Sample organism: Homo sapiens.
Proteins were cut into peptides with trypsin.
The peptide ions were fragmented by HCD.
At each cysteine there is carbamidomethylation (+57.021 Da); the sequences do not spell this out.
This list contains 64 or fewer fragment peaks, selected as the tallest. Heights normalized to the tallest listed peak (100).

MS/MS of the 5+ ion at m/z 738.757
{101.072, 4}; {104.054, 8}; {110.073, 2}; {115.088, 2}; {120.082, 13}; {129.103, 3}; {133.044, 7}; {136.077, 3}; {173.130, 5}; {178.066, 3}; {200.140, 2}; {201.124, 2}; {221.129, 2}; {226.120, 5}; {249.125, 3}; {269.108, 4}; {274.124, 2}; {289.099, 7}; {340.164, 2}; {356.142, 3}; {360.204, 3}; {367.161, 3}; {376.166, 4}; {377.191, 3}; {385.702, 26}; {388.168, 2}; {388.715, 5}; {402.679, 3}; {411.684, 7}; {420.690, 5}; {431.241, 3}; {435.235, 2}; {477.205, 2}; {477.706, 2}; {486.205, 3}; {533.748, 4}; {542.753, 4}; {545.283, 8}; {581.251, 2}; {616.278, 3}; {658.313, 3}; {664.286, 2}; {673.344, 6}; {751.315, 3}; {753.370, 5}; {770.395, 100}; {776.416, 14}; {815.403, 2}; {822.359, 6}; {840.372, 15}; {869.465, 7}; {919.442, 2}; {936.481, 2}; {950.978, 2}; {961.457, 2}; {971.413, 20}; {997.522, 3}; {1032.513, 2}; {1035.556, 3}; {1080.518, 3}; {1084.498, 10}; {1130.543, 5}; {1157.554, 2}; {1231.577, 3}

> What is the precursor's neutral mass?
Neutral mass = 5 × (m/z − 1.00728) = 3688.749 Da.

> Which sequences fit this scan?
* MHSPQTSAMLFTVDNEAGKITCLCQVPQNAANR - 99%

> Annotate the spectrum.
y7 (770.395), y7^2 (385.702), b9 (971.413), b8 (840.372), immonium F (120.082), b10 (1084.498), y5 (545.283), immonium M (104.054), b8-H2O^2 (411.684), immonium C(cam) (133.044), y8 (869.465), int CQ (289.099), y6 (673.344), b8-H2O (822.359), int TV-CO (173.130), y7-NH3 (753.370), b8^2 (420.690), b21^2 (1130.543), int PQ (226.120), b2 (269.108), immonium Q (101.072), b10^2 (542.753), b7-H2O^2 (376.166), b10-H2O^2 (533.748), b3 (356.142), y9 (997.522), y7-NH3^2 (377.191), y3 (360.204), b9^2 (486.205), b11 (1231.577), int FT (249.125), b7-H2O (751.315), y4 (431.241), int PQTSAM (616.278), y17^2 (950.978), int TV (201.124), y8^2 (435.235), int PQN (340.164), b9-H2O^2 isotope (477.706), b5 (581.251), int FT-CO (221.129), int CQV (388.168), y10 (1157.554), b6-H2O (664.286), immonium H (110.073), b9-H2O^2 (477.205), int CL (274.124)

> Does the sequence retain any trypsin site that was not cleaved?
1 found, after K19.

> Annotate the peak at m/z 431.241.
At m/z 431.241 the ion is y4, which denotes the last 4 residues (AANR), charge 1+.

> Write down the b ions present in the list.
b2, b3, b5, b8, b9, b10, b11 and b21.